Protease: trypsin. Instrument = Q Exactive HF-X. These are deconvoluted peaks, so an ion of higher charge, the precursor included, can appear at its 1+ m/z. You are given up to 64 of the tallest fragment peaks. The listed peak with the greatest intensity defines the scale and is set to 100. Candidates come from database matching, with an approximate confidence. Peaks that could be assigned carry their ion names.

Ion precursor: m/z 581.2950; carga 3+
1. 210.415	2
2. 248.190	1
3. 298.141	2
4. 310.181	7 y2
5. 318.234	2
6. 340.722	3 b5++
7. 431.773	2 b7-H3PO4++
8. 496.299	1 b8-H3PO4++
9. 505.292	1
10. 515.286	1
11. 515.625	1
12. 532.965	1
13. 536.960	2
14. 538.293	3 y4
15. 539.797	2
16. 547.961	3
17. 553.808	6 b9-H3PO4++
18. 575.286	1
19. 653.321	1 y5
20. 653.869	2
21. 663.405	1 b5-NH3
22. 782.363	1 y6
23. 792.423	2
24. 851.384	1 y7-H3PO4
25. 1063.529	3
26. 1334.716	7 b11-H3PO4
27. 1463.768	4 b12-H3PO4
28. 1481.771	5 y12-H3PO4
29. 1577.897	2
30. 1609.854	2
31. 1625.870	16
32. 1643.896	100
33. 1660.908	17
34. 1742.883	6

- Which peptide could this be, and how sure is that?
  * R[+6.0201]LQNR[+6.0201]IS[+79.9663]EDVEER[+6.0201], probability 99%

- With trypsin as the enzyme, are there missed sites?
  The peptide contains none.

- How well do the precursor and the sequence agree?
  The theoretical m/z is 581.2957, which gives an error of -1.3 ppm.

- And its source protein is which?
  Microfibrillar-associated protein 1 (MFAP1, P55081), residues 88 to 100.

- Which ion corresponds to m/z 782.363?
  The peak at m/z 782.363 belongs to y6, i.e. the last 6 residues (EDVEER), charge 1+.